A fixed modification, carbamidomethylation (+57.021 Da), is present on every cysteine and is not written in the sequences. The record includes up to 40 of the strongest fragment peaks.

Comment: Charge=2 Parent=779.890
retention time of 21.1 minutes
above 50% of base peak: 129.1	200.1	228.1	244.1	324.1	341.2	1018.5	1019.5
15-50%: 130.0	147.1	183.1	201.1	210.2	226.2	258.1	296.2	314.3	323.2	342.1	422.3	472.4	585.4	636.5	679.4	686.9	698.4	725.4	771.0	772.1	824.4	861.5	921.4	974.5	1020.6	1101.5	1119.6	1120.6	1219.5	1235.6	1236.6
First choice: KGASDAN(deam)TDLIGGNPK, probability 0.55
Measured neutral mass: 1557.765 Da
Assigned peaks:
244.1,y2
129.1,y1-H2O
472.4,y5
771.0,parent-H2O^2+
147.1,y1
974.5,b10
861.5,b9
698.4,y7
585.4,y6
226.2,y2-H2O

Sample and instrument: The origin of the sample is Sus scrofa domesticus. Recorded for this sample: strain: Yorkshire; material: seminal plasma extracellular vesicles; extract: ultracentrifugation-isolated vesicles, urea lysis, FASP trypsin digest. The protein sample was treated with trypsin for digestion. Which instrument and fragmentation? Orbitrap Fusion and HCD. Fragment tolerance: 0.5 m/z.